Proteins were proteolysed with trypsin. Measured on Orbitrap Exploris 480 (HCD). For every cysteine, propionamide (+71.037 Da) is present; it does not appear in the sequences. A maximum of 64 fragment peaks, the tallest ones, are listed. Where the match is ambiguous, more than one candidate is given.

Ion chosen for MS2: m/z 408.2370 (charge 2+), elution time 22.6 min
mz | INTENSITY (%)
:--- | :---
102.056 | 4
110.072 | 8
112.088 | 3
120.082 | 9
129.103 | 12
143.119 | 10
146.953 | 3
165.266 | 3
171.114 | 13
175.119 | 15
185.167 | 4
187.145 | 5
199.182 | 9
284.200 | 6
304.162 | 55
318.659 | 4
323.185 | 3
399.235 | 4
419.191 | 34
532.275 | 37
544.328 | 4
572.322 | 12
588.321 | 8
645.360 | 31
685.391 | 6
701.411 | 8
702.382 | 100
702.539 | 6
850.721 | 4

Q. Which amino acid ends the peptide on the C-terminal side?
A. R = arginine.

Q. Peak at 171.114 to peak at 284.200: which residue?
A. Peak-to-peak difference 113.086; matches leucine or isoleucine (L/I), residue mass 113.084.

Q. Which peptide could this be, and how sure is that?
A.
1. LGLIDER - almost certain

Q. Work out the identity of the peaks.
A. {"175.12": "y1+", "304.16": "y2+", "419.19": "y3+", "532.28": "y4+", "645.36": "y5+", "323.19": "y5++", "702.38": "y6+", "171.11": "b2+", "284.20": "b3+", "143.12": "a2+", "399.24": "precursor-H2O++", "102.06": "imm. E", "112.09": "imm. R-NH3"}

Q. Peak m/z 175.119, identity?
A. What appears at m/z 175.119 is y1+, namely the last residue (R), charge 1+.

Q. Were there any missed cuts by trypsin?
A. None were missed.